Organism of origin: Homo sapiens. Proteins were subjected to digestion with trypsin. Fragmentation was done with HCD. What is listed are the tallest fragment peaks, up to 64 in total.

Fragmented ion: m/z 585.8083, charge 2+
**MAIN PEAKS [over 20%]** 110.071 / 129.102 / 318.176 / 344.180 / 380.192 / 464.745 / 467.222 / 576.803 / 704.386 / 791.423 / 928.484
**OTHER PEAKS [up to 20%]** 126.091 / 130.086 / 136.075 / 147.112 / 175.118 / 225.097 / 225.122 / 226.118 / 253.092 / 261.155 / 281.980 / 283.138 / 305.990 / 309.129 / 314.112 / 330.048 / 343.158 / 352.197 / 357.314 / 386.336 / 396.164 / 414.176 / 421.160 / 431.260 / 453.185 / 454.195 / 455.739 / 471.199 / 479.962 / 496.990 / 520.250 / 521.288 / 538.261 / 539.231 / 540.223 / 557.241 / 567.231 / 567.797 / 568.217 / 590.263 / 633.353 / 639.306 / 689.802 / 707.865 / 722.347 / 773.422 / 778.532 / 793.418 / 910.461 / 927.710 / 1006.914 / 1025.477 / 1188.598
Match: [Acetyl]-SLHSATTIGNK
Posterior probability: 0.99
Alternative assignments: nothing close
PTMs: acetylation on the N-terminus; Chemical formula: C49H83N15O18; Theoretical neutral mass: 1169.6041 Da; Intensity explained: 68%; Protein match: Host cell factor 1 (HCFC1, P51610); Protein positions: 256-266; Stretches of unproven order: none
Fragment assignments: 791.423 y8 | 464.745 y9(2+) | 110.071 imm(H) | 576.803 precursor-H2O(2+) | 380.192 b3 | 129.102 y1-H2O | 318.176 y3 | 467.222 b4 | 928.484 y9 | 704.386 y7 | 722.347 b7-H2O | 455.739 b9(2+) | 147.112 y1 | 261.155 y2 | 521.288 y10(2+) | 520.250 b5-H2O | 352.197 a3 | 633.353 y6 | 431.260 y4 | 538.261 b5 | 910.461 b9 | 130.086 y1-NH3 | 639.306 b6 | 773.422 y8-H2O | 225.097 internal-HS | 225.122 b2-H2O